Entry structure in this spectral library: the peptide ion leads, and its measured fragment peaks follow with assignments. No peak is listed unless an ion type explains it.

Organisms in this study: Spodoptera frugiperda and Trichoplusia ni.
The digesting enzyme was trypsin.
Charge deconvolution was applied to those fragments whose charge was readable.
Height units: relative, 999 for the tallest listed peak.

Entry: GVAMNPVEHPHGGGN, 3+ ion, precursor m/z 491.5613
  129.103 | 830 = a(2)
  133.061 | 23 = y(1)
  157.098 | 237 = b(2)
  169.134 | 58 = int(PV-CO)
  175.090 | 149 = int(AM-CO)
  197.128 | 24 = int(PV)
  203.085 | 119 = int(AM)
  228.135 | 100 = b(3)
  235.119 | 50 = int(HP)
  246.091 | 80 = int(MN)
  304.128 | 28 = y(4)
  311.171 | 53 = int(NPV)
  317.127 | 79 = int(AMN)
  326.172 | 45 = int(PVE)
  441.186 | 62 = y(5)
  463.227 | 26 = int(PVEH)
  538.238 | 362 = y(6)
  658.790 | 30 = y(13)++
  675.298 | 93 = y(7)
  697.341 | 23 = int(PVEHPH)
  786.329 | 56 = y(8)-H2O
  787.313 | 19 = y(8)-NH3
  804.340 | 218 = y(8)
  903.408 | 93 = y(9)
  983.436 | 85 = y(10)-NH3
  1000.461 | 999 = y(10)
  1097.488 | 99 = y(11)-NH3
  1114.504 | 275 = y(11)
Confidence: 99%

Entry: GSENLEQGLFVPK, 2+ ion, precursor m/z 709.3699
  120.081 | 40 = imm F
  127.050 | 72 = b(2)-H2O
  129.103 | 42 = y(1)-H2O
  145.061 | 48 = b(2)
  147.113 | 214 = y(1)
  226.083 | 72 = int(EN-H2O)
  226.155 | 135 = y(2)-H2O
  244.093 | 58 = int(EN)
  244.166 | 999 = y(2)
  256.092 | 66 = b(3)-H2O
  318.181 | 73 = int(GLF)
  343.234 | 136 = y(3)
  371.119 | 56 = b(4)-NH3
  490.302 | 79 = y(4)
  501.230 | 51 = b(5)
  660.414 | 104 = y(6)
  788.471 | 168 = y(7)
  917.512 | 303 = y(8)
  1030.589 | 79 = y(9)
Confidence: 99%